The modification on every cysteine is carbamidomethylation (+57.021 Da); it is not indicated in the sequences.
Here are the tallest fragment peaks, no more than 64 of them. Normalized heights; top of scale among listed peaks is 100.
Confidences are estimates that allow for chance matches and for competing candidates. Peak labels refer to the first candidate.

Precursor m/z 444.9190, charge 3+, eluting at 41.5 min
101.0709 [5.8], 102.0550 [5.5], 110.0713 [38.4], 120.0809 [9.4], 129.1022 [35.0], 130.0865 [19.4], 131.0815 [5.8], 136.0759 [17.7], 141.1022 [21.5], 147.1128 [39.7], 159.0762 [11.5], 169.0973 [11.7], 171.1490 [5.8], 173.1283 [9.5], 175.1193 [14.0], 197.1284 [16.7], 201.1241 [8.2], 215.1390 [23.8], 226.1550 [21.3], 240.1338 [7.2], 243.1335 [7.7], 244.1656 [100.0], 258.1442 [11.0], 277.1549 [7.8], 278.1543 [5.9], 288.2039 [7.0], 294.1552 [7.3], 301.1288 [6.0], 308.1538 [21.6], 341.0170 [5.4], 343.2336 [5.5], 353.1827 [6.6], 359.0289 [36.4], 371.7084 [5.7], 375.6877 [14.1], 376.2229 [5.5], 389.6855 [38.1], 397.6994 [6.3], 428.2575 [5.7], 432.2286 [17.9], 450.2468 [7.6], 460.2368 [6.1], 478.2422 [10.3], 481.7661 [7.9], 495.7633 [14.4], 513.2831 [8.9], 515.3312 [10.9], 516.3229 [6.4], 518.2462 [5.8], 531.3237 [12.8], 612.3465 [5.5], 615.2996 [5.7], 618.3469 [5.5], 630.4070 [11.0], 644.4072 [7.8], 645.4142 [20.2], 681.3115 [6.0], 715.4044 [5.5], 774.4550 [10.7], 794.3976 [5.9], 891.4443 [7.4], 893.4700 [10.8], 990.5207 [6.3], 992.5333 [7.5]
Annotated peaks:
  110.0713 Imm-H
  129.1022 y1-H2O
  130.0865 y1-NH3
  136.0759 Imm-Y
  141.1022 a2
  147.1128 y1
  169.0973 b2
  197.1284 VP internal
  226.1550 y2-H2O
  240.1338 b3
  244.1656 y2
  277.1549 YL internal
  301.1288 HY internal
  308.1538 b6 2+
  343.2336 y3
  376.2229 YLV internal
  389.6855 b7 2+
  428.2575 y7 2+
  450.2468 a5
  478.2422 b5
  495.7633 b9 2+
  513.2831 HYLV internal
  615.2996 b6
  618.3469 y11 2+
  891.4443 b8
  990.5207 b9
Suggested sequence: PAATHHYLVVPK (confidence 99%)
Modifications: none
Molecular formula: C63H97N17O15
Explained intensity: 57%
Bonds covered: 10 of 11
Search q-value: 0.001
From protein: Adenosine 5'-monophosphoramidase HINT3 (HINT3, Q9NQE9)
Residues: 79-90
Stretches of unproven order: T4-H5

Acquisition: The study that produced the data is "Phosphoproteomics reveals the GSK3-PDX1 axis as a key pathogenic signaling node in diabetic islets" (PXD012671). The study covers Homo sapiens and Mus musculus. Recorded for this sample: material: pancreatic islets. Enzyme used for proteolysis: trypsin. Acquired on Q Exactive with HCD.